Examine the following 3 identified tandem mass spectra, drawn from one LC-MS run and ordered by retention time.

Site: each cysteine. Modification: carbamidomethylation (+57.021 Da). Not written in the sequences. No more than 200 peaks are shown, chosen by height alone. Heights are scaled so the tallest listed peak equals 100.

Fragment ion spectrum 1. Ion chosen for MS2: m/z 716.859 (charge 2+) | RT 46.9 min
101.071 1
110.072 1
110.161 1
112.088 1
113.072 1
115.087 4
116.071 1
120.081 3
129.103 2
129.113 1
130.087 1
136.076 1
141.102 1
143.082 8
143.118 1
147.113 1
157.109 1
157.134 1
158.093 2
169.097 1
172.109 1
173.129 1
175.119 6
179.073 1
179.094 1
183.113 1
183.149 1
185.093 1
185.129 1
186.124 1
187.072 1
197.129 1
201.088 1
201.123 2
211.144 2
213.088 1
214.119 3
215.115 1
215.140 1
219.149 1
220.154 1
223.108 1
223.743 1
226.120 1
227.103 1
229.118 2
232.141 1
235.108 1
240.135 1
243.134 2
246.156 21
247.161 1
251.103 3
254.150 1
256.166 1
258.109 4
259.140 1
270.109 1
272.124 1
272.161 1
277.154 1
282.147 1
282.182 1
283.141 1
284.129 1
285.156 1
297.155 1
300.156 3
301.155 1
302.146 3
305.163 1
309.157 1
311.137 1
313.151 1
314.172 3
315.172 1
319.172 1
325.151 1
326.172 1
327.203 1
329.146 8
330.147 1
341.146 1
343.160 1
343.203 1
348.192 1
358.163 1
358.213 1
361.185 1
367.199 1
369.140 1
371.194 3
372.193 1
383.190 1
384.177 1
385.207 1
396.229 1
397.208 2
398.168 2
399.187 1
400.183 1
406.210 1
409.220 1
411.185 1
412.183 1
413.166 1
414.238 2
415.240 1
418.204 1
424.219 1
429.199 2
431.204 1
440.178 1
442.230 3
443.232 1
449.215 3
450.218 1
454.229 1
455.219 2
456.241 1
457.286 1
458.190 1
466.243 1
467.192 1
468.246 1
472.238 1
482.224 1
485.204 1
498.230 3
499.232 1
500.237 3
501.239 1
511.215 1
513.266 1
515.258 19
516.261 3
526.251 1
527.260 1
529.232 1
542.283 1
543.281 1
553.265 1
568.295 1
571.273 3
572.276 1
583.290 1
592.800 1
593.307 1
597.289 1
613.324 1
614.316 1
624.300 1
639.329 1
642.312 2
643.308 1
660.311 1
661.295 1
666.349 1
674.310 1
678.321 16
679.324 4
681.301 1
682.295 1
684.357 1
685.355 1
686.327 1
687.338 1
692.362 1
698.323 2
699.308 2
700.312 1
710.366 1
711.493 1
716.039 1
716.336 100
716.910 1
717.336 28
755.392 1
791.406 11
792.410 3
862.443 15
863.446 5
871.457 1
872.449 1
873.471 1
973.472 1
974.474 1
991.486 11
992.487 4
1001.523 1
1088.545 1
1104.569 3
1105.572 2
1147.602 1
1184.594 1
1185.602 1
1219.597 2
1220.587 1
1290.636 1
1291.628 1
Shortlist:
  AAADLEALYPGDAR (confident, 99%)
Formula: C62H97N17O22
Source protein: N-acetyltransferase domain-containing protein (BJF96_g5427, A0A2J8FJE8)
Ion assignments: 246.156 y2; 515.258 y5; 678.321 y6; 862.443 y8; 991.486 y9; 791.406 y7; 143.082 b2; 329.146 b4; 175.119 y1; 863.446 y8 13C; 992.487 y9 13C; 258.109 int AAD; 679.324 y6 13C; 115.087 a2; 516.261 y5 13C; 571.273 b6; 792.410 y7 13C; 371.194 int AADL; 1104.569 y10; 214.119 b3; 300.156 int ADL; 314.172 int LEA; 442.230 b5; 498.230 y5-NH3; 642.312 b7; 429.199 int ADLE; 1219.597 y11; 243.134 int LE; 414.238 a5; 158.093 y1-NH3; 229.118 int DL; 201.123 int DL-CO; 1105.572 y10 13C; 358.163 int DLE; 136.076 imm(Y); 247.161 y2 13C; 185.129 int AL; 973.472 y9-H2O; 553.265 b6-H2O; 330.147 b4 13C; 661.295 y6-NH3; 424.219 b5-H2O; 311.137 b4-H2O; 187.072 int AD; 1290.636 y12; 201.088 int EA; 543.281 a6; 660.311 y6-H2O; 157.134 int AL-CO; 157.109 y1-H2O; 755.392 b8; 361.185 y3; 572.276 b6 13C; 270.109 int PGD; 341.146 int PGDA; 974.474 y9-H2O 13C; 215.140 int LE-CO; 418.204 y4; 112.088 imm(R-NH3); 624.300 b7-H2O; 614.316 a7; 499.232 y5-NH3 13C; 443.232 b5 13C; 348.192 int ALY; 415.240 a5 13C; 129.113 imm(R); 186.124 a3; 315.172 int LEA 13C; 277.154 int LY

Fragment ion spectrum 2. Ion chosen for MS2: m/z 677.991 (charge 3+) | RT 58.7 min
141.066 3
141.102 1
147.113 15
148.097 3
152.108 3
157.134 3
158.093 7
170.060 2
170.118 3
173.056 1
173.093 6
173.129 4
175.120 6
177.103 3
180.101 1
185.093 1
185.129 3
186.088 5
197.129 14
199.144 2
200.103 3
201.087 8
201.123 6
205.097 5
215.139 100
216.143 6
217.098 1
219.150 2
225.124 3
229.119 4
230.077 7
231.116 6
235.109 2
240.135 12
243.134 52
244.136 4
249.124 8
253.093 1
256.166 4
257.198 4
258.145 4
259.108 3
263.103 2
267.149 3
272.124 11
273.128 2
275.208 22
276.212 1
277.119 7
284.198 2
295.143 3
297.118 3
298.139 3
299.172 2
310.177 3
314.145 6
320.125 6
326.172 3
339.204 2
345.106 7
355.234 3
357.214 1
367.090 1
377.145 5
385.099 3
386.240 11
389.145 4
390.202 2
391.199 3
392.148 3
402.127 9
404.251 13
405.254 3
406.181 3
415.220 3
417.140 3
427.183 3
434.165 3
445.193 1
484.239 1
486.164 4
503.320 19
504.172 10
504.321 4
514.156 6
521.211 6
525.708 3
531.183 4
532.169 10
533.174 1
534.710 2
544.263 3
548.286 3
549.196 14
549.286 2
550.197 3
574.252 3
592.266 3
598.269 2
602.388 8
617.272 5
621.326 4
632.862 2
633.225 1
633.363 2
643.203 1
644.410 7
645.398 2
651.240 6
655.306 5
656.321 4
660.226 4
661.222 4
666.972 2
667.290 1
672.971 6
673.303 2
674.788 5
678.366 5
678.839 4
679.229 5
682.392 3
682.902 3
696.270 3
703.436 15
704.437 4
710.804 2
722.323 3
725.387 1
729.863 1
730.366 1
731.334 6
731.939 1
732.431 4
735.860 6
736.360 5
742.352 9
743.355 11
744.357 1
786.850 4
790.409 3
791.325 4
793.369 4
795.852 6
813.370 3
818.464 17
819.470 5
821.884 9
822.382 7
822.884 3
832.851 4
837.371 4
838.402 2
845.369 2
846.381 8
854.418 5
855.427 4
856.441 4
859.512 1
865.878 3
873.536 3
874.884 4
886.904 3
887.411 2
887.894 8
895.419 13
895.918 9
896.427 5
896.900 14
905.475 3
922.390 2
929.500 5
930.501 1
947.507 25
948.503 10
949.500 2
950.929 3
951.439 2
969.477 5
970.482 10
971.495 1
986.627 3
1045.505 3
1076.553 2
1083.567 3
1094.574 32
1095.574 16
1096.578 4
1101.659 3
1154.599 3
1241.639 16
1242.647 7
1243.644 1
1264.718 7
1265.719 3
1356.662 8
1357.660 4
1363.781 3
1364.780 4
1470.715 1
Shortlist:
  LEFGDNDFFEDTVVEKK (confident, 99%)
Formula: C92H134N20O32
Source protein: Nap family protein (BJF96_g1478, A0A2J8F2Q3)
Ion assignments: 215.139 a2; 243.134 b2; 1094.574 y9; 947.507 y8; 275.208 y2; 503.320 y4; 818.464 y7; 1241.639 y10; 1095.574 y9 13C; 147.113 y1; 703.436 y6; 895.419 y15^2; 404.251 y3; 240.135 int EK-H2O; 386.240 y3-H2O; 948.503 y8 13C; 821.884 y14^2; 895.918 y15^2 13C; 402.127 int GDND; 602.388 y5; 1356.662 y11; 249.124 int EF-CO; 230.077 int DN; 277.119 int EF; 1242.647 y10 13C; 822.382 y14^2 13C; 345.106 int DND; 216.143 a2 13C; 320.125 int FGD; 735.860 y12^2; 201.123 int TV; 819.470 y7 13C; 929.500 y8-H2O; 377.145 int NDF; 896.427 y15^2 13C2; 205.097 int FG; 736.360 y12^2 13C; 1096.578 y9 13C2; 791.325 b7; 258.145 int EK; 229.119 int VE; 793.369 y13^2; 704.437 y6 13C; 621.326 y10^2; 504.321 y4 13C; 244.136 b2 13C; 1357.660 y11 13C; 173.129 int TV-CO; 257.198 y2-H2O; 392.148 int FED; 434.165 int FGDN; 886.904 y15-NH3^2; 177.103 int FG-CO; 225.124 b2-H2O; 822.884 y14^2 13C2; 267.149 int FF-CO; 950.929 y16-H2O^2; 295.143 int FF; 405.254 y3 13C; 415.220 int DTVV; 813.370 y14-NH3^2; 259.108 int EF-H2O; 887.411 y15-NH3^2 13C; 199.144 int VV; 951.439 y16-H2O^2 13C; 339.204 int VEK-H2O; 263.103 int DF; 235.109 int DF-CO; 949.500 y8 13C2; 390.202 b3; 357.214 int VEK; 930.501 y8-H2O 13C; 276.212 y2 13C; 1470.715 y12; 173.056 int GD; 1243.644 y10 13C2; 445.193 int EDTV

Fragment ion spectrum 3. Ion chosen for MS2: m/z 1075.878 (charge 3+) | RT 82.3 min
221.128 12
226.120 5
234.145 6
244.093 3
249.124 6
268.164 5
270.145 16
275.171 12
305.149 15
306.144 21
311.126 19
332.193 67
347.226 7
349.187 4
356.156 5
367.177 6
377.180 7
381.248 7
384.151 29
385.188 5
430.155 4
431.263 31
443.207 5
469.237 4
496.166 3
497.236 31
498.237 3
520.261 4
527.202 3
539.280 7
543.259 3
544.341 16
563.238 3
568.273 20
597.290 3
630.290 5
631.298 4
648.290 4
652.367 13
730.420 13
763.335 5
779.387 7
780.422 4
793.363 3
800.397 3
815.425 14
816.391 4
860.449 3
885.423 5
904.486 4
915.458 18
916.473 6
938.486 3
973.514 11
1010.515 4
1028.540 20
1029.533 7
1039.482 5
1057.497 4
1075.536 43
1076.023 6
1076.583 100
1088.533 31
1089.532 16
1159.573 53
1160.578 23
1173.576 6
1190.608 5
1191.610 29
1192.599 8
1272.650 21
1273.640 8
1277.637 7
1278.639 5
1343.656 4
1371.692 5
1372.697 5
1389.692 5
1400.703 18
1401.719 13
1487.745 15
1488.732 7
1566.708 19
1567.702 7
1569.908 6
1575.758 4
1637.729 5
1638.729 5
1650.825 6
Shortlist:
  TFGAPSSPAVIYPTWYSGAIADNEWLVGAGK (probable, 90%)
Formula: C151H217N35O44
Ion assignments: 332.193 y4; 1159.573 y11; 431.263 y5; 1088.533 y10; 1191.610 b12; 1160.578 y11 13C; 306.144 b3; 1272.650 y12; 1028.540 b11; 915.458 b10; 1400.703 y14; 1089.532 y10 13C; 544.341 y6; 1487.745 y15; 730.420 y7; 275.171 y3; 221.128 a2; 973.514 y9; 377.180 b4; 539.280 int PSSPAV; 381.248 int PAVI; 249.124 b2; 1650.825 y16; 367.177 int PTW-H2O; 1173.576 b12-H2O; 630.290 b7-H2O; 1389.692 b14; 1372.697 b14-H2O 13C; 268.164 int PAV; 385.188 int PTW; 226.120 int GAP; 1371.692 b14-H2O; 349.187 a4; 430.155 int ADNE; 1010.515 b11-H2O; 631.298 b7-H2O 13C; 816.391 b9; 1575.758 b15; 648.290 b7; 244.093 int NE; 543.259 b6-H2O

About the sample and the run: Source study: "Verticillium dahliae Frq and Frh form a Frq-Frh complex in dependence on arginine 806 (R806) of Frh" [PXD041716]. Species of origin: Verticillium dahliae JR2. Mycelia grown 2 days in simulated xylem medium in light; GFP-trap pull-down; chloroform-methanol extraction; trypsin digestion with RapiGest; StageTip cleanup; LC-MS/MS on Q Exactive HF (HCD); MaxQuant/Perseus label-free analysis. Enzymatic digestion was performed using trypsin. Mass spectrometer: Q Exactive HF. Fragmentation method: HCD.